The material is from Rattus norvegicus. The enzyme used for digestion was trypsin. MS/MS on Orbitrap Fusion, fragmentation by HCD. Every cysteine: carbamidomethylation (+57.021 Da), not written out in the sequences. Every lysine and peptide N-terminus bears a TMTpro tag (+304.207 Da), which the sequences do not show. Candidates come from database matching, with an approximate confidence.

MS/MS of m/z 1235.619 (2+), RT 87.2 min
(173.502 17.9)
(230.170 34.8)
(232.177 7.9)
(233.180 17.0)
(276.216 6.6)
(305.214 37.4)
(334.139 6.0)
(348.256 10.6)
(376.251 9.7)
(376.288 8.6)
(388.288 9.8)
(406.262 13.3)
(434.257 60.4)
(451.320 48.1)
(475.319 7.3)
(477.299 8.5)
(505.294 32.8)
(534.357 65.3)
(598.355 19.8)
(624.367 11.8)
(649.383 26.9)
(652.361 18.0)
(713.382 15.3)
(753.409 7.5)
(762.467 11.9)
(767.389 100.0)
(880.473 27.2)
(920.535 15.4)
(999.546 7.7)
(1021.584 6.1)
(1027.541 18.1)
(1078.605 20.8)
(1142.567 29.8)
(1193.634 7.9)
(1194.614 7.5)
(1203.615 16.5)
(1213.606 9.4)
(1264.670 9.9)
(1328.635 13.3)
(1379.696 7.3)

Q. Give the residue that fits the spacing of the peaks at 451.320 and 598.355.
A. A gap of 147.035 fits methionine (M) with oxidation, residue mass 147.035.

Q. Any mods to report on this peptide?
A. Yes, the peptide is modified: oxidation on M16.

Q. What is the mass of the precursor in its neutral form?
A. Multiplying (m/z − 1.00728) by 2 gives a neutral mass of 2469.223 Da.

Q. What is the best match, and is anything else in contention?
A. EAFDLFDADGTGTIDM(ox)K
Match probability: 99%

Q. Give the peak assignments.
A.
| m/z | ion |
|---|---|
| 451.320 | y(1) |
| 598.355 | y(2) |
| 713.382 | y(3) |
| 434.257 | b(1) |
| 505.294 | b(2) |
| 652.361 | b(3) |
| 767.389 | b(4) |
| 880.473 | b(5) |
| 1027.541 | b(6) |
| 1142.567 | b(7) |
| 1213.606 | b(8) |
| 1328.635 | b(9) |
| 534.357 | y(2)-CH4SO |
| 649.383 | y(3)-CH4SO |
| 762.467 | y(4)-CH4SO |
| 920.535 | y(6)-CH4SO |
| 1021.584 | y(7)-CH4SO |
| 1078.605 | y(8)-CH4SO |
| 1193.634 | y(9)-CH4SO |
| 1264.670 | y(10)-CH4SO |
| 1379.696 | y(11)-CH4SO |
| 406.262 | a(1) |
| 477.299 | a(2) |
| 624.367 | a(3) |
| 999.546 | a(6) |
| 1203.615 | prec-CH4SO++ |
| 334.139 | internal AFD |
| 305.214 | cleaved tag |

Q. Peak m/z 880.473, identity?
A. The signal at m/z 880.473 corresponds to b(5), namely the first 5 residues (EAFDL), charge 1+.